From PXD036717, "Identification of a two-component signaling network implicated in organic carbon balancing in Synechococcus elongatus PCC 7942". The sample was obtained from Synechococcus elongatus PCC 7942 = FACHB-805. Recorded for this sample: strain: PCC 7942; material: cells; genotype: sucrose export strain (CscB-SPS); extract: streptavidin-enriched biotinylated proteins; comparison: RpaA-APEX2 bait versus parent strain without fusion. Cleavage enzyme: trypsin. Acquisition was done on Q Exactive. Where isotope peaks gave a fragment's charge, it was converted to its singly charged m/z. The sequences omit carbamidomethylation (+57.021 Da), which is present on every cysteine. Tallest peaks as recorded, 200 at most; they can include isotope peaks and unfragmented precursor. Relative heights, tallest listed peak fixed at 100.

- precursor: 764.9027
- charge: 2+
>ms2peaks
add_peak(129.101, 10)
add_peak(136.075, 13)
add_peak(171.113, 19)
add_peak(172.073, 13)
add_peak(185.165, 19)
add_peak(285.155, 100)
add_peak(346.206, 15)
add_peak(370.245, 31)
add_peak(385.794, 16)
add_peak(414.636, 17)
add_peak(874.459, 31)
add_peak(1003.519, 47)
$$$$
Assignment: LGNLQEGASELAAGAK (confidence 0.90)
Molecular formula: C64H109N19O24
Bond coverage: 4 of 15
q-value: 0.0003
Observed mass: 1527.791 Da
Order not fixed by the main ion series: L1-G2, L4-E6, G7-A12, A13-K16
Identified fragments: 129.101 (y1-H2O), 171.113 (b2), 172.073 (internal GN), 285.155 (b3), 346.206 (y4), 874.459 (y10)